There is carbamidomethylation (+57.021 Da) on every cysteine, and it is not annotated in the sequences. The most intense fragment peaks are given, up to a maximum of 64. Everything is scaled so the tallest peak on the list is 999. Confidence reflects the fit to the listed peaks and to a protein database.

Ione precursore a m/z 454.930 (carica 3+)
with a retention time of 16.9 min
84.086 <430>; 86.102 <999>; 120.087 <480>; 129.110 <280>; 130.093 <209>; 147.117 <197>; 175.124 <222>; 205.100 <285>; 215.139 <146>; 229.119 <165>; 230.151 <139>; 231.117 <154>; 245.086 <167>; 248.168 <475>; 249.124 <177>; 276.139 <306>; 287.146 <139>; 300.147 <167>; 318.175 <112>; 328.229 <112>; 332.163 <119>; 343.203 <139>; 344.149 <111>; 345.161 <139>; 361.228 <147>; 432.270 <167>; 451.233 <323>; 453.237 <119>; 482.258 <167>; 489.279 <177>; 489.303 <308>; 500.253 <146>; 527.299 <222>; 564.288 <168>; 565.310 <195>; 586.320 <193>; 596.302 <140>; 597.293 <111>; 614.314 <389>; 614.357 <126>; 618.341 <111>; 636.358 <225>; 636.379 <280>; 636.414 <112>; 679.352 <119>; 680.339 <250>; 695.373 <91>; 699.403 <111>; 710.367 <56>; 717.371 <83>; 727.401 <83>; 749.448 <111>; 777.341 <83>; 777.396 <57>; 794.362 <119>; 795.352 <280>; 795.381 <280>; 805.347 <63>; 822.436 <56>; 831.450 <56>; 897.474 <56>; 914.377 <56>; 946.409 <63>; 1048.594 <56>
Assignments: 147.117 -> y1; 248.168 -> y2; 432.270 -> y4; 489.303 -> y5; 636.379 -> y6; 749.448 -> y7; 527.299 -> b6; 614.314 -> b7; 727.401 -> b8; 230.151 -> y2-H2O; 618.341 -> y6-H2O; 453.237 -> b5-NH3; 596.302 -> b7-H2O; 597.293 -> b7-NH3; 710.367 -> b8-NH3; 276.139 -> int(FGA); 343.203 -> int(GAIT)
Putative peptide: KVGANGSLFGAITK, confident, 99%
Mods: none | Chemical formula: C61H103N17O18 | Monoisotopic mass: 1361.7667 Da | Backbone bonds with an ion: 7 of 13 | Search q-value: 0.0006 | Protein's organism: Helicobacter pylori | Neutral mass: 1361.768 Da

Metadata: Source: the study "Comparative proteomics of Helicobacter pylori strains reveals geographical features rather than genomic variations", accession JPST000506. The digestion used trypsin.